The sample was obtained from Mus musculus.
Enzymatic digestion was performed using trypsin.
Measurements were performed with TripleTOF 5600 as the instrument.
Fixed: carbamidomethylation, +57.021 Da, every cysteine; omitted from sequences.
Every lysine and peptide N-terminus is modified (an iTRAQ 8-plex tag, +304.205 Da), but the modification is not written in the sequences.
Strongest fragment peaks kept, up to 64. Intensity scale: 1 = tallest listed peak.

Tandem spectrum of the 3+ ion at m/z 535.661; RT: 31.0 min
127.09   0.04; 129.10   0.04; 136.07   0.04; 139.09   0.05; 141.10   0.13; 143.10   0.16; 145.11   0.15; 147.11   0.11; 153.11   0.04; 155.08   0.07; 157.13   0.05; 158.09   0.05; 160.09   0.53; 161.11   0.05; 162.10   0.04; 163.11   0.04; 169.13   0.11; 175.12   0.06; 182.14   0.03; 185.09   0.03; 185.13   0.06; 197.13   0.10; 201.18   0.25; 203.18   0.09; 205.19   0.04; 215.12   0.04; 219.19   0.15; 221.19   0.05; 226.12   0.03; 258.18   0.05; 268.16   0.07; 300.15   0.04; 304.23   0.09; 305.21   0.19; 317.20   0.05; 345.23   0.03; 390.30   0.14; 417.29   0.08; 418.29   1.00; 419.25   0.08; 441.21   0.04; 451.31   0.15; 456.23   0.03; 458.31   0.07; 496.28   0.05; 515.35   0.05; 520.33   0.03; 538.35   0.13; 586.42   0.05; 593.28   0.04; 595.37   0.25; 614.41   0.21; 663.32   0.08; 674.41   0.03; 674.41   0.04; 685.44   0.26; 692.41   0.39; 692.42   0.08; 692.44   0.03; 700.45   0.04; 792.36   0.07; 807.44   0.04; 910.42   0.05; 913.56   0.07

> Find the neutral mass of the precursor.
(m/z − 1.00728) × 3 = 1603.961 Da.

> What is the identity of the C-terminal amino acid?
Lysine, K.

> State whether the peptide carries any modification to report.
No modifications to list.

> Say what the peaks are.
451.31 y1, 538.35 y2, 595.37 y3, 692.42 y4, 807.44 y5, 496.28 y7++, 418.29 b1, 515.35 b2, 614.41 b3, 685.44 b4, 913.56 b6, 520.33 y2-H2O, 674.41 y4-H2O, 390.30 a1, 586.42 a3, 268.16 int. PVA, 300.15 int. ALD, 305.21 cleaved tag

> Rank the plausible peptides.
LPVALDPGSK
Match confidence: 99%
Not ruled out: none

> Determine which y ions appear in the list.
y1, y2, y3, y4, y5 and y7.

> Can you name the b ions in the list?
b1, b2, b3, b4 and b6.

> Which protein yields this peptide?
Dolichyl-diphosphooligosaccharide--protein glycosyltransferase subunit 1 (Rpn1, Q91YQ5), residues 118 to 127.